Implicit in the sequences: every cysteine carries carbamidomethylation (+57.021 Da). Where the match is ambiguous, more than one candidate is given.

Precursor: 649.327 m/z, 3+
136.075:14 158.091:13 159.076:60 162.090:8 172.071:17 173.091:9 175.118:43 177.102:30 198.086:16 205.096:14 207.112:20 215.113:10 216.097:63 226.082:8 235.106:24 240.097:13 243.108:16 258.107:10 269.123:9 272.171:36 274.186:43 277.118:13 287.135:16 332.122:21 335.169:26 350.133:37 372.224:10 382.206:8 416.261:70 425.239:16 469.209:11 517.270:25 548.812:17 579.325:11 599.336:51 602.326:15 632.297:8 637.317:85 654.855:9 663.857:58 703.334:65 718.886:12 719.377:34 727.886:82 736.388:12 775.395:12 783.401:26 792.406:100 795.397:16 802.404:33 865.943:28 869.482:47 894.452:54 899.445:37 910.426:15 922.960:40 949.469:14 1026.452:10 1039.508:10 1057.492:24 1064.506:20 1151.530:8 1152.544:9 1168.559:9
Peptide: TGGFEQETARPAVADLAGR
Posterior probability: 0.99
Could also be: nothing close
Molecular formula: C82H132N26O29
Calculated mass: 1944.9654 Da
Explained intensity: 55%
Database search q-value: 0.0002
From protein: Alanine--tRNA ligase (alaS, A0A0K2GD80)
Taxon: Nitrospira moscoviensis
Neutral mass: 1944.959 Da
Residues the ladder does not order: A9-R10, P11-V13, A14-D15, L16-G18
Fragment annotation: 158.091 -> y1-NH3; 159.076 -> b2; 173.091 -> internal-TA; 175.118 -> y1; 177.102 -> internal-GF-CO; 198.086 -> b3-H2O; 205.096 -> internal-GF; 215.113 -> y2-NH3; 216.097 -> b3; 240.097 -> internal-EQ-H2O; 258.107 -> internal-EQ; 277.118 -> internal-FE; 416.261 -> y4; 548.812 -> y11++; 599.336 -> y12++; 602.326 -> y6; 654.855 -> y13-H2O++; 663.857 -> y13++; 718.886 -> y14-H2O++; 719.377 -> y14-NH3++; 727.886 -> y14++; 783.401 -> y15-H2O++; 792.406 -> y15++; 865.943 -> y16++; 869.482 -> y9; 894.452 -> y17++; 922.960 -> y18++
Looks chimeric with: NGAFDTDLYQR (2+), giving 172.071 -> b2; 243.108 -> b3; 579.325 -> y4; 795.397 -> y6; 910.426 -> y7; 1057.492 -> y8

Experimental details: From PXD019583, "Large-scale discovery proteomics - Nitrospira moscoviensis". The sample was obtained from Nitrospira moscoviensis. Protein cleavage by trypsin. Which instrument? Q Exactive.